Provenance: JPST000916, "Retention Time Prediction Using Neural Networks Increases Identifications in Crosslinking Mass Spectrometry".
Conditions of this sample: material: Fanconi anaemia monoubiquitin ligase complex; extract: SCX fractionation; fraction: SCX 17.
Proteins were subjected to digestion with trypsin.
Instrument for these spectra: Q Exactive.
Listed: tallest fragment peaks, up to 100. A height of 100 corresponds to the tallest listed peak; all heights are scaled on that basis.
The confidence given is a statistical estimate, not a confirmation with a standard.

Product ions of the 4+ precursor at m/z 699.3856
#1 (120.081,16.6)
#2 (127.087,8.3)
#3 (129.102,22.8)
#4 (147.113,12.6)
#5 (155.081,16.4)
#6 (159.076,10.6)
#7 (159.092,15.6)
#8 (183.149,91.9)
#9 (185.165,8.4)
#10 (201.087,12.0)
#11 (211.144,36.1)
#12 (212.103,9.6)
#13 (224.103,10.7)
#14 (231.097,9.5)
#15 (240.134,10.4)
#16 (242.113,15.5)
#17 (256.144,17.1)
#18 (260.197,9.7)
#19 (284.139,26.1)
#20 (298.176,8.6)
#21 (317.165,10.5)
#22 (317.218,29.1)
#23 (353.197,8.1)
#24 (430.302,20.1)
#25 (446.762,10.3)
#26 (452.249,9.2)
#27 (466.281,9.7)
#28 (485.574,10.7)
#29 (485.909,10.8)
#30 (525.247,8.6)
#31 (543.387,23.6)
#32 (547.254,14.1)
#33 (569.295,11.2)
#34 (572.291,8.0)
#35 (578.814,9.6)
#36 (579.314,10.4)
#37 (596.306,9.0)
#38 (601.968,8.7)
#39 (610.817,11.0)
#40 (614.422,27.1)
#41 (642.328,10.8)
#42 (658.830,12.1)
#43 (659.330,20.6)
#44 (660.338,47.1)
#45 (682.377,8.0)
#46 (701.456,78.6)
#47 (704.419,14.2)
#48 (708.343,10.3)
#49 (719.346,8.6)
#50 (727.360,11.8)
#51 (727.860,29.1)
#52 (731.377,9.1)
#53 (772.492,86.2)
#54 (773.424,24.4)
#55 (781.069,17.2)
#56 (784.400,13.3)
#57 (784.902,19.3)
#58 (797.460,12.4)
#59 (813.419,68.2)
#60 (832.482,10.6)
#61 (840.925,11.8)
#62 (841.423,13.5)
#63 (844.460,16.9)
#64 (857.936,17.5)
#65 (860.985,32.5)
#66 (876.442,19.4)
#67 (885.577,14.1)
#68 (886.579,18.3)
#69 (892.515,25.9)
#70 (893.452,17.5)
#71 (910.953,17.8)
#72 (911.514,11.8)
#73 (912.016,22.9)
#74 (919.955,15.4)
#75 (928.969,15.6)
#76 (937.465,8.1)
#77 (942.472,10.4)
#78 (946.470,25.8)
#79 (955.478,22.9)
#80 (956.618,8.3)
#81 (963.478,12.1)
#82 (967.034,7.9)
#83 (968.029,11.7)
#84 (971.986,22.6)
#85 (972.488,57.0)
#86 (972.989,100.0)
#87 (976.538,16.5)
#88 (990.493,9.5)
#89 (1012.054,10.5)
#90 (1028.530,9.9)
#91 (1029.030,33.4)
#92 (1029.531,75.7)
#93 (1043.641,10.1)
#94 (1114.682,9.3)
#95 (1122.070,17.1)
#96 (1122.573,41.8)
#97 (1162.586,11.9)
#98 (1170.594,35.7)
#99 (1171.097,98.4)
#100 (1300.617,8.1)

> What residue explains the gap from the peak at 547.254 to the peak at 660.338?
That is a gap of 113.084, so it matches leucine or isoleucine (L/I) (residue mass 113.084).

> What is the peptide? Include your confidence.
MGKTEIIAETGAGQHGVASALASALLGLK
Confidence: 0.99

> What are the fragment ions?
129.102 -> y1-H2O+, 147.113 -> y1+, 260.197 -> y2+, 317.165 -> b3+, 317.218 -> y3+, 430.302 -> y4+, 543.387 -> y5+, 547.254 -> b5+, 614.422 -> y6+, 642.328 -> b6-H2O+, 660.338 -> b6+, 701.456 -> y7+, 704.419 -> y15++, 772.492 -> y8+, 773.424 -> b7+, 832.482 -> y18++, 840.925 -> b17++, 841.423 -> b17++ iso1, 844.460 -> b8+, 860.985 -> y19++, 876.442 -> b18++, 885.577 -> y9+, 910.953 -> b19-H2O++, 911.514 -> y20++, 912.016 -> y20++ iso1, 919.955 -> b19++, 946.470 -> b20-H2O++, 955.478 -> b20++, 956.618 -> y10+, 967.034 -> y21-H2O++, 1043.641 -> y11+, 1114.682 -> y12+

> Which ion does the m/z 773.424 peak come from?
The ion b7+ accounts for m/z 773.424: the first 7 residues (MGKTEII), charge 1+.

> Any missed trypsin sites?
1 skipped, after K3.